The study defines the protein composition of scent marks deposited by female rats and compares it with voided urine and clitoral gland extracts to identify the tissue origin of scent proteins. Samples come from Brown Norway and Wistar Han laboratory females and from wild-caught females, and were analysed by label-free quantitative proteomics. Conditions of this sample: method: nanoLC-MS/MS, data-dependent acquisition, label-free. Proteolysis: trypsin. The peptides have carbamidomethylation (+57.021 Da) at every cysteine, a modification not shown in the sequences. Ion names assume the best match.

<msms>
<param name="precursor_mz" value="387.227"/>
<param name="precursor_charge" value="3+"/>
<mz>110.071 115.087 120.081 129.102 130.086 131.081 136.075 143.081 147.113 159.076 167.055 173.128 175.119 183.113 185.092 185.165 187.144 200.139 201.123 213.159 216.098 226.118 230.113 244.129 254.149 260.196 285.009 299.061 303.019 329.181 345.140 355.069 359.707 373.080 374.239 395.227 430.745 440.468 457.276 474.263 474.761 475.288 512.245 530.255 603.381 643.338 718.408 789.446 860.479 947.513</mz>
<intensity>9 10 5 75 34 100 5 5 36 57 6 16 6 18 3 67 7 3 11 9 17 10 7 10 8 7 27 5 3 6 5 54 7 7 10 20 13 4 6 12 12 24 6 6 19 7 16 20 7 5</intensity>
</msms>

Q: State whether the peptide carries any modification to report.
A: No, nothing to report.

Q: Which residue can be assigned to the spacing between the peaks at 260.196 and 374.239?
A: The residue matching the gap of 114.043 is asparagine (N), residue mass 114.043.

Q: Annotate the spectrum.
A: 147.11 -> y1 +K, 260.20 -> y2 +I, 374.24 -> y3 +N, 475.29 -> y4 +T, 603.38 -> y5 +K, 718.41 -> y6 +D, 359.71 -> y6(2+), 789.45 -> y7 +A, 395.23 -> y7(2+), 860.48 -> y8 +A, 430.75 -> y8(2+), 947.51 -> y9 +S, 474.26 -> y9(2+), 213.16 -> b2 +VL, 129.10 -> y1-H2O, 130.09 -> y1-NH3, 457.28 -> y4-H2O, 185.17 -> a2, 230.11 -> internal SAA, 329.18 -> internal TNI, 345.14 -> internal SAAD, 474.76 -> y9(2+) 13C

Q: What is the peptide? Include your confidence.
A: VLSAADKTNIK (99%)

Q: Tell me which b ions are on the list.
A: b2.

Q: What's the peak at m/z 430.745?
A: mz=430.745; ion=y8(2+); description=the last 8 residues (AADKTNIK), charge 2+

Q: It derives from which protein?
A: Hemoglobin alpha, adult chain 3 (Hba-a3, Q63910), residues 2 to 12; it is shared, with other genes numbering 2.